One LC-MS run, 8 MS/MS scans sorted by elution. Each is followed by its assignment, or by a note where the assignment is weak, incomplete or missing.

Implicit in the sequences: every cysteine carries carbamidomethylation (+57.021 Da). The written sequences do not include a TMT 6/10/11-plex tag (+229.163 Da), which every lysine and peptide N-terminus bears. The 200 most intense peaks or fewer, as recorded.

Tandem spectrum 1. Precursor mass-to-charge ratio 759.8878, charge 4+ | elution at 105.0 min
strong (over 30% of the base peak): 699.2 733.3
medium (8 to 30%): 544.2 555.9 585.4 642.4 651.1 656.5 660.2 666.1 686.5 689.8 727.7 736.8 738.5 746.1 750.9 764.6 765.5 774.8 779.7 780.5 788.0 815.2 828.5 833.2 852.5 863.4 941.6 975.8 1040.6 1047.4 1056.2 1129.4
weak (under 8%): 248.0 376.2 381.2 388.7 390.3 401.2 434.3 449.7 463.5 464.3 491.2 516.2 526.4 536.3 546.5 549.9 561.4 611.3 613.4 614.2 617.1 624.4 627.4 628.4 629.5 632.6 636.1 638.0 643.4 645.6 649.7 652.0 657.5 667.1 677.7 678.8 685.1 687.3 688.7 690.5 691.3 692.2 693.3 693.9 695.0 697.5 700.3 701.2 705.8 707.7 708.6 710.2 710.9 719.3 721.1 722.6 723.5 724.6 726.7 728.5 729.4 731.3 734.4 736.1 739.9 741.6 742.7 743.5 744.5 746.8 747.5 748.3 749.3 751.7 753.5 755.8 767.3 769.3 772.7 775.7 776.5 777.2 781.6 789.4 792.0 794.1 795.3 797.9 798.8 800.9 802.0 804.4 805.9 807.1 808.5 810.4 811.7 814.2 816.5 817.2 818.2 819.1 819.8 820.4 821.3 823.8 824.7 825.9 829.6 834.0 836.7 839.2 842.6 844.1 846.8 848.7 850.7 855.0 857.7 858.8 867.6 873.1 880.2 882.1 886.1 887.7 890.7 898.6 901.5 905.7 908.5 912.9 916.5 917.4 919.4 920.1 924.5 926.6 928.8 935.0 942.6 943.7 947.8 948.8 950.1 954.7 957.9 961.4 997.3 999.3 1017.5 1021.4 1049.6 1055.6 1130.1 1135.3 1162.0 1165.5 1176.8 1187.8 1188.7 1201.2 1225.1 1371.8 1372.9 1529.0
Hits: {"GNPGSHFCGGTLIHPSFVLTAAHCLR picked at isotope +1": "99%"}
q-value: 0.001; Observed mass: 3035.522 Da (M+1 peak); Stretches of unproven order: G1-N2, P3-S5, G9-I13, P15-S16, T20-A21, H23-R26
Peak identities: 401.2 is b2, 544.2 is b8(2+), 555.9 is b14(3+), 585.4 is y4, 642.4 is b5, 643.4 is b5 isotope, 651.1 is y18(3+) or b11(2+), 656.5 is y5, 657.5 is y5 isotope, 666.1 is b17(3+), 686.5 is y12(2+), 699.2 is b18(3+), 736.8 is b19(3+), 746.1 is y13-H2O(2+), 764.6 is b13(2+), 828.5 is y7, 829.6 is y7 isotope, 833.2 is b14(2+), 926.6 is b7, 941.6 is y8, 942.6 is y8 isotope, 975.8 is y18(2+), 1040.6 is y9, 1129.4 is y20(2+), 1187.8 is y10, 1371.8 is y12, 1372.9 is y12 isotope

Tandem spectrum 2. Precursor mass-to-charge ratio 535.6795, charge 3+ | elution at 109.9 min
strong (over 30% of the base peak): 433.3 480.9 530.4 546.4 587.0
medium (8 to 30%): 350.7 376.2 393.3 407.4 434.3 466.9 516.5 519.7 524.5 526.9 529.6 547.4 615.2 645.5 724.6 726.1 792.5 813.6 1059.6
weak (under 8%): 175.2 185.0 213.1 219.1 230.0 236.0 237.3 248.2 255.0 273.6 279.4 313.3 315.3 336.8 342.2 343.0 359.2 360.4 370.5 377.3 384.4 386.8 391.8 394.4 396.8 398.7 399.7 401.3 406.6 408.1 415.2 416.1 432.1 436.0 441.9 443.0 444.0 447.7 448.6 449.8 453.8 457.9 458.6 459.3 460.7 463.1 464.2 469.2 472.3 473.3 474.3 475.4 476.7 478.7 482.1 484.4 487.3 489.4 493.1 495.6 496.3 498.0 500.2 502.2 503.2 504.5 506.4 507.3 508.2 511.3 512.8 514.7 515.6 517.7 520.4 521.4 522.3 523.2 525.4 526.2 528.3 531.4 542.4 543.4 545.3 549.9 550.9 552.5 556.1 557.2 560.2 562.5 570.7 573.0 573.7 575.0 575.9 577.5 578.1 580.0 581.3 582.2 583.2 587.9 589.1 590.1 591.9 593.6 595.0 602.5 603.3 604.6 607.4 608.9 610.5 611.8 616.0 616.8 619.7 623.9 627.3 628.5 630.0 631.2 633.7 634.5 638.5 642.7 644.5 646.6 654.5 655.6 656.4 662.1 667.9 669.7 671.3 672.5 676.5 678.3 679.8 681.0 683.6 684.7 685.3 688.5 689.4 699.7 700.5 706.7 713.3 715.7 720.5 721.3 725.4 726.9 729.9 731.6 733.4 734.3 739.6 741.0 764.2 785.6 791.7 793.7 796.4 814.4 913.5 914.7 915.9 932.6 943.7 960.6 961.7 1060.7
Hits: {"RLSNIFVIGK": "99%"}
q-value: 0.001; Observed mass: 1604.017 Da; Stretches of unproven order: R1-N4
Peak identities: 350.7 is b4(2+), 376.2 is y1, 377.3 is y1 isotope, 407.4 is b5(2+), 433.3 is y2, 434.3 is y2 isotope, 480.9 is b6(2+), 530.4 is b7(2+), 546.4 is y3, 547.4 is y3 isotope, 587.0 is b8(2+), 615.2 is b9(2+), 645.5 is y4, 646.6 is y4 isotope, 700.5 is b4, 792.5 is y5, 793.7 is y5 isotope, 813.6 is b5, 814.4 is b5 isotope, 960.6 is b6, 961.7 is b6 isotope, 1059.6 is b7, 1060.7 is b7 isotope

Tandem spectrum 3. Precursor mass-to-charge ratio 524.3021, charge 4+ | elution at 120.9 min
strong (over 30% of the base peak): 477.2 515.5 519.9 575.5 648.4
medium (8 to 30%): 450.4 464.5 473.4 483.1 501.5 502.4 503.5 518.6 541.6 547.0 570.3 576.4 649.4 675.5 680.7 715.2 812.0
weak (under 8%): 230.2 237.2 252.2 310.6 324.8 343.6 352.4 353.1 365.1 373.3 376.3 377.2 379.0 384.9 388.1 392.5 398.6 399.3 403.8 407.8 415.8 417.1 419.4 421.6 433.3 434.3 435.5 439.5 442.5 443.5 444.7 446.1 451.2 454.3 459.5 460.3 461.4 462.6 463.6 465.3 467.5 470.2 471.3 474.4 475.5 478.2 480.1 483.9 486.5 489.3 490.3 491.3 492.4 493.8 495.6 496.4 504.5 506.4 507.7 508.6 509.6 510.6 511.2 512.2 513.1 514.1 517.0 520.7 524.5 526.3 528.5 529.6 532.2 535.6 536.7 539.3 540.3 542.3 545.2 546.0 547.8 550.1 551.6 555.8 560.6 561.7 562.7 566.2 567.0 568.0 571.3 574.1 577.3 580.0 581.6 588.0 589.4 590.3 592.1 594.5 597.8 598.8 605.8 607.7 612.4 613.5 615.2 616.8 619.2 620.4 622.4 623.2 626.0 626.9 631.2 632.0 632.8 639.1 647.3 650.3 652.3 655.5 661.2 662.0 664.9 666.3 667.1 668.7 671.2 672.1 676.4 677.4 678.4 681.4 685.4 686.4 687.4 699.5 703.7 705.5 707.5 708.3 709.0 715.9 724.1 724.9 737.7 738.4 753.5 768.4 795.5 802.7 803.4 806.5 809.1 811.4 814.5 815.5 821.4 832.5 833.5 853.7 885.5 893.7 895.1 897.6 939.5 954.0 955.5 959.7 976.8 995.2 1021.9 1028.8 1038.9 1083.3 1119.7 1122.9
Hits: {"SIAFPSIGSGRN[+0.9840]GFPK": "85%"}
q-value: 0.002; Observed mass: 2093.179 Da; Stretches of unproven order: S1-A3, G10-N12, G13-P15
Peak identities: 376.3 is y1, 473.4 is y2 or a3, 477.2 is y12-H2O(3+), 483.1 is y12(3+), 501.5 is b3, 503.5 is y7(2+), 519.9 is prec-H2O(4+), 547.0 is y8(2+), 575.5 is y9(2+), 632.0 is y10(2+), 648.4 is b4, 649.4 is b4 isotope, 675.5 is y11(2+), 677.4 is y4, 678.4 is y4 isotope, 715.2 is y12-H2O(2+), 724.1 is y12(2+), 832.5 is b6, 833.5 is b6 isotope

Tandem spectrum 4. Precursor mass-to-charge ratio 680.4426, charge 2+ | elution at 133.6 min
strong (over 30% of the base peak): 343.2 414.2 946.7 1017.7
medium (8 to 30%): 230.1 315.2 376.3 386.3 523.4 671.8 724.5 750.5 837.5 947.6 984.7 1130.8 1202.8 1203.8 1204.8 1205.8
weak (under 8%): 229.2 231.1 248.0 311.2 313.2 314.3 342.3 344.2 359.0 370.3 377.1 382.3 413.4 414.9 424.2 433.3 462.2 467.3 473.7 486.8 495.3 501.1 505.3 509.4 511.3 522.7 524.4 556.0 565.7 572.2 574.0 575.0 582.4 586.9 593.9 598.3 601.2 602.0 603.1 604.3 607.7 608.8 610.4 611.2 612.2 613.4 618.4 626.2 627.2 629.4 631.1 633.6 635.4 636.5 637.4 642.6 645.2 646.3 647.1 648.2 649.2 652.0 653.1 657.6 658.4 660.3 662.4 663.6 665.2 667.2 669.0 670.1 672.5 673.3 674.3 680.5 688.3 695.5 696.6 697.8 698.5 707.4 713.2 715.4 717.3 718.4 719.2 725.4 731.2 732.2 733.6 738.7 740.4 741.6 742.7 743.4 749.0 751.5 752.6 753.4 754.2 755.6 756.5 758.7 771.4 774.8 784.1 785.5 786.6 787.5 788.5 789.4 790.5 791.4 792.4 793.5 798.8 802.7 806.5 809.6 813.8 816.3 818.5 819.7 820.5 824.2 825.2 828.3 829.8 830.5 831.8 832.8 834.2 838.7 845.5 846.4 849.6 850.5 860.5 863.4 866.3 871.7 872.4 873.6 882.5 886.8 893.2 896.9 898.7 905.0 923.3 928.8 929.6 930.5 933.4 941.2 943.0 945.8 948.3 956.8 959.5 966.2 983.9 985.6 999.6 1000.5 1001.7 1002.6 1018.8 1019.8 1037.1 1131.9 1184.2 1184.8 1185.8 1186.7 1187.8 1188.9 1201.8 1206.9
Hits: {"LAPVNIFK": "99%"}
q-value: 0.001; Observed mass: 1358.871 Da; Stretches of unproven order: none
Peak identities: 315.2 is a1, 343.2 is b1, 376.3 is y1, 377.1 is y1 isotope, 386.3 is a2, 414.2 is b2, 473.7 is y6(2+), 509.4 is y7(2+), 523.4 is y2, 524.4 is y2 isotope, 610.4 is b4, 611.2 is b4 isotope, 636.5 is y3, 637.4 is y3 isotope, 671.8 is prec-H2O(2+), 724.5 is b5, 725.4 is b5 isotope, 750.5 is y4, 751.5 is y4 isotope, 809.6 is a6, 837.5 is b6, 838.7 is b6 isotope, 849.6 is y5, 850.5 is y5 isotope, 946.7 is y6, 947.6 is y6 isotope, 984.7 is b7, 985.6 is b7 isotope, 1017.7 is y7, 1018.8 is y7 isotope

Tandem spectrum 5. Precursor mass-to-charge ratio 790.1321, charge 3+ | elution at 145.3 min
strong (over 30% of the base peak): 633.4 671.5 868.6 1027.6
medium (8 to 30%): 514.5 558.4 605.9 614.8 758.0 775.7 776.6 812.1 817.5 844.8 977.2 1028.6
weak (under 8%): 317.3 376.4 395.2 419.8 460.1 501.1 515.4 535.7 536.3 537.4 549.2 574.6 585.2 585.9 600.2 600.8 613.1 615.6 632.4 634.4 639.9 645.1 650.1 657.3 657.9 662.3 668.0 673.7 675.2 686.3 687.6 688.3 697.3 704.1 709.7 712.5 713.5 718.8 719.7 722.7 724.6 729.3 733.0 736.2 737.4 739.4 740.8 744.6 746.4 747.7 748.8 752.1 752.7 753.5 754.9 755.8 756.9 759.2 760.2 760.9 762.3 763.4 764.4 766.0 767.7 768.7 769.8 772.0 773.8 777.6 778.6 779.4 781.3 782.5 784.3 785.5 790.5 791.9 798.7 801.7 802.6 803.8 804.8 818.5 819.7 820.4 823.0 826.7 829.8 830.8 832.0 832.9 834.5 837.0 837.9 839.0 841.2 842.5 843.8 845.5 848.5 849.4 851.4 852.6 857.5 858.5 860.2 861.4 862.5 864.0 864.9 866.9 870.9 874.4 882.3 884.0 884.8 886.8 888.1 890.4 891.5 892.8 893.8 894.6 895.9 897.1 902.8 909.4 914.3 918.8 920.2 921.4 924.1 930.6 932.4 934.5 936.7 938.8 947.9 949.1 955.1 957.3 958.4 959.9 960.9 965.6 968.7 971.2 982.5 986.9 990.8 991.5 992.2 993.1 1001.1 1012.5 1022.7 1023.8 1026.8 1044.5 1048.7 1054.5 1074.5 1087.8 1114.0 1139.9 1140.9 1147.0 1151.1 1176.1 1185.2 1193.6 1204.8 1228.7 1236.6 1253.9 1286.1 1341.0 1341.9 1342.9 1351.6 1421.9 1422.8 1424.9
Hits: {"SALVYQHSIIPLALPCK": "99%"}
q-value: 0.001; Observed mass: 2367.374 Da; Stretches of unproven order: S1-Y5, H7-S8, P15-C16
Peak identities: 376.4 is y1, 514.5 is y7(2+), 558.4 is b8(2+), 605.9 is b9-H2O(2+), 614.8 is b9(2+), 633.4 is y3, 634.4 is y3 isotope, 763.4 is b5, 764.4 is b5 isotope, 812.1 is b13(2+), 817.5 is y5, 818.5 is y5 isotope, 868.6 is b14(2+), 891.5 is b6, 930.6 is y6, 1027.6 is y7, 1253.9 is y9

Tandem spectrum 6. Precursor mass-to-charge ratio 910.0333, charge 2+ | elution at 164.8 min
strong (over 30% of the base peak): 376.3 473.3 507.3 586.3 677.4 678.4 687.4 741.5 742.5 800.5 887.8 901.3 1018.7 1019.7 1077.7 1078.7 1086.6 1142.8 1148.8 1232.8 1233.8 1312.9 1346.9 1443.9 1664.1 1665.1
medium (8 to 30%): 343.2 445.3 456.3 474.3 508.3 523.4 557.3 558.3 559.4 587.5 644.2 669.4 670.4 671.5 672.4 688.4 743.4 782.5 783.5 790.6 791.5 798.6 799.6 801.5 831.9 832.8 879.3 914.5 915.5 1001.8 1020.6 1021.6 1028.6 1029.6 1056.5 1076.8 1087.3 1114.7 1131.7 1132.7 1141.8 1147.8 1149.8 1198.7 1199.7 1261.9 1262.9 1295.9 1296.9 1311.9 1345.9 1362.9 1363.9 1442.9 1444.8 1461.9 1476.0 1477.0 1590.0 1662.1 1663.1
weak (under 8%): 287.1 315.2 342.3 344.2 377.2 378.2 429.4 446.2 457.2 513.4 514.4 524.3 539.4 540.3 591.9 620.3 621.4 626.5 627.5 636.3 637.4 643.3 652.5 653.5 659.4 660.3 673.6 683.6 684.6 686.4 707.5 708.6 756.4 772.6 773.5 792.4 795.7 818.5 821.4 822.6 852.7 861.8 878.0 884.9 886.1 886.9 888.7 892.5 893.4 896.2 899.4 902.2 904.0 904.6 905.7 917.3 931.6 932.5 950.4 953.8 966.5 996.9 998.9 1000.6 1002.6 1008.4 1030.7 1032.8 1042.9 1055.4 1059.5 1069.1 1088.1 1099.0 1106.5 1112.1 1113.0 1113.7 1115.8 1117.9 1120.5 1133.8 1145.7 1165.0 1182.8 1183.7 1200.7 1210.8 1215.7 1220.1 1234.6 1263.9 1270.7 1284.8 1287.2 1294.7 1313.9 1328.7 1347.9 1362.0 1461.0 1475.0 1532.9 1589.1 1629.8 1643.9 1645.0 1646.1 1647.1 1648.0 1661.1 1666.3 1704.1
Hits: {"GWLTINN[+0.9840]IGIMK": "70%", "GWLTIN[+0.9840]NIGIMK": "25%"}
Observed mass: 1818.052 Da
Peak identities under the best match: 287.1 is b1, 376.3 is y1, 377.2 is y1 isotope, 445.3 is a2, 473.3 is b2, 474.3 is b2 isotope, 507.3 is y2, 508.3 is y2 isotope, 586.3 is b3, 620.3 is y3, 669.4 is b4-H2O, 677.4 is y4, 687.4 is b4, 773.5 is y5-NH3, 782.5 is b5-H2O, 790.6 is y5, 800.5 is b5, 801.5 is b5 isotope, 901.3 is prec-H2O(2+), 905.7 is y6, 914.5 is b6, 1019.7 is y7, 1020.6 is y7 isotope, 1029.6 is b7, 1030.7 is b7 isotope, 1142.8 is b8, 1199.7 is b9, 1200.7 is b9 isotope, 1215.7 is y9-H2O, 1233.8 is y9, 1234.6 is y9 isotope, 1294.7 is b10-H2O, 1295.9 is b10-NH3, 1296.9 is b10-NH3 isotope, 1312.9 is b10, 1313.9 is b10 isotope, 1346.9 is y10, 1347.9 is y10 isotope, 1443.9 is b11, 1444.8 is b11 isotope, 1532.9 is y11

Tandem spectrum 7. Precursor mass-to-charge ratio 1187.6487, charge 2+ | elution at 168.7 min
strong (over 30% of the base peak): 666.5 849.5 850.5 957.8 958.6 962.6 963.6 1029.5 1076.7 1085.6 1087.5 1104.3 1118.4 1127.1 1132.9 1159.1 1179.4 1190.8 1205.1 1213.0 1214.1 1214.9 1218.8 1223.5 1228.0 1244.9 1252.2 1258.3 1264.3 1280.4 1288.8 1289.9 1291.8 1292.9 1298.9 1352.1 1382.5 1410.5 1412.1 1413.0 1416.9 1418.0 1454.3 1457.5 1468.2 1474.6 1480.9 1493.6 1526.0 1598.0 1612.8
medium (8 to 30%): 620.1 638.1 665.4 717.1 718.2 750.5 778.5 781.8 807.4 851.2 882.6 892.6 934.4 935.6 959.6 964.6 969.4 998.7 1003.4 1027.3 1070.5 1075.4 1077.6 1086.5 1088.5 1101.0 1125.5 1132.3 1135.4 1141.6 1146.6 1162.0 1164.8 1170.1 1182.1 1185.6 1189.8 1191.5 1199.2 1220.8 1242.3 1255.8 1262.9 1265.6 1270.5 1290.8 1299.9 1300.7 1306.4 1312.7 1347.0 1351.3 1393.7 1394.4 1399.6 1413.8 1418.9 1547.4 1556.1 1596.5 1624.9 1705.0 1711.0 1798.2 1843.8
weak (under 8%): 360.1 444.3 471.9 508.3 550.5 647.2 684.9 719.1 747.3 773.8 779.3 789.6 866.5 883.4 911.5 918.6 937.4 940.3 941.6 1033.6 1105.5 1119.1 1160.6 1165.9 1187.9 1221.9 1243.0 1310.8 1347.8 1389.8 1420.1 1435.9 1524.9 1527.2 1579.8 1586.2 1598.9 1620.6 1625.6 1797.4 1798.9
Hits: {"SN[+0.9840]FSLAILNVGAPAAGMNAAVR": "40%"}
Observed mass: 2373.283 Da
Peak identities: 666.5 is b4, 789.6 is y8, 850.5 is b6, 935.6 is a7, 957.8 is y10, 963.6 is b7, 964.6 is b7 isotope, 1076.7 is b8, 1077.6 is b8 isotope, 1085.6 is y12, 1086.5 is y12 isotope, 1190.8 is b9, 1289.9 is b10, 1290.8 is b10 isotope, 1298.9 is y14, 1299.9 is y14 isotope, 1347.0 is b11, 1347.8 is b11 isotope, 1412.1 is y15, 1418.0 is b12, 1418.9 is b12 isotope, 1524.9 is y16, 1586.2 is b14

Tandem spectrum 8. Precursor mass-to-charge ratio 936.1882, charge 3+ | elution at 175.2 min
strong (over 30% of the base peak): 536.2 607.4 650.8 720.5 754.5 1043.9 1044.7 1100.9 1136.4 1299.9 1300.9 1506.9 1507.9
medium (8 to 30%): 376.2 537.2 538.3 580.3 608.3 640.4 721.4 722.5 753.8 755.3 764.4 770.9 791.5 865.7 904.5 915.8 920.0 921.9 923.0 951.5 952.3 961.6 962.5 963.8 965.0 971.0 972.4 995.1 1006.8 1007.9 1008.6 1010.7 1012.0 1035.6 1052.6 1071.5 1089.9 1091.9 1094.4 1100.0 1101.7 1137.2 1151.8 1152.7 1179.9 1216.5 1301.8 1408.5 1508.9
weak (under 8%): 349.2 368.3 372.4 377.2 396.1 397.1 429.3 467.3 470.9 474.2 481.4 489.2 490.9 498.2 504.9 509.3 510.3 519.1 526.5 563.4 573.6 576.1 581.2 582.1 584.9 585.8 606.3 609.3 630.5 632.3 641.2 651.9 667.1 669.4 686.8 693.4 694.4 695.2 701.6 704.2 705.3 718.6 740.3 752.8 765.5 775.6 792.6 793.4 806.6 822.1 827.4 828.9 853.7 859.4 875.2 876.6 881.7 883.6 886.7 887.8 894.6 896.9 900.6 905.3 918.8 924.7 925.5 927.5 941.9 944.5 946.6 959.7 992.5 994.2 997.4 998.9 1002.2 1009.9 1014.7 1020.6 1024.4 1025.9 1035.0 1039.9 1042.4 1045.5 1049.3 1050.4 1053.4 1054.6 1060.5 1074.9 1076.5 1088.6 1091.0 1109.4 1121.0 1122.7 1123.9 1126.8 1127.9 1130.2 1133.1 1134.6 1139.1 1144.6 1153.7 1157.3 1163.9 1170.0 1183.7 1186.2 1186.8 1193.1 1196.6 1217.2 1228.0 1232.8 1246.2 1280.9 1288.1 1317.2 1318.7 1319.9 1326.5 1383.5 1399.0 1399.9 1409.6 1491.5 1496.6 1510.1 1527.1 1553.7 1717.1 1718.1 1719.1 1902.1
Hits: {"NFYGGNGIVGAQVPLGAGIALACK picked at isotope +1": "85%"}
Observed mass: 2805.543 Da (M+1 peak); Stretches of unproven order: N1-I8, G10-A11, Q12-V13, P14-L15, G16-A17
Peak identities: 376.2 is y1, 536.2 is y2, 537.2 is y2 isotope, 607.4 is y3, 650.8 is y11(2+), 693.4 is b4-H2O, 720.5 is y4, 721.4 is y4 isotope, 764.4 is y13(2+), 791.5 is y5, 792.6 is y5 isotope, 886.7 is y6-H2O, 904.5 is y6, 951.5 is b18(2+), 961.6 is y7, 1043.9 is b20(2+), 1052.6 is b8, 1053.4 is b8 isotope, 1134.6 is b9-NH3, 1151.8 is b9, 1299.9 is y11, 1506.9 is b13, 1717.1 is b15, 1718.1 is b15 isotope, 1902.1 is b18

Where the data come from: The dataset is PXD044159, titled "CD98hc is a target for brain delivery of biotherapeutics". Sample organism: Homo sapiens. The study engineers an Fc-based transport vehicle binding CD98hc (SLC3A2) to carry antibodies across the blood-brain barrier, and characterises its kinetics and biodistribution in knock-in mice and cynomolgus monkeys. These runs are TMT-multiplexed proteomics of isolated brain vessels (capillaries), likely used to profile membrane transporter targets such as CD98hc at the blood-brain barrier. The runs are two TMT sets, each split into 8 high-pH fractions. Cleaved with trypsin. Tandem mass spectra were obtained on Orbitrap Fusion by means of CID fragmentation. Expect fragment mass errors of up to 0.5 m/z.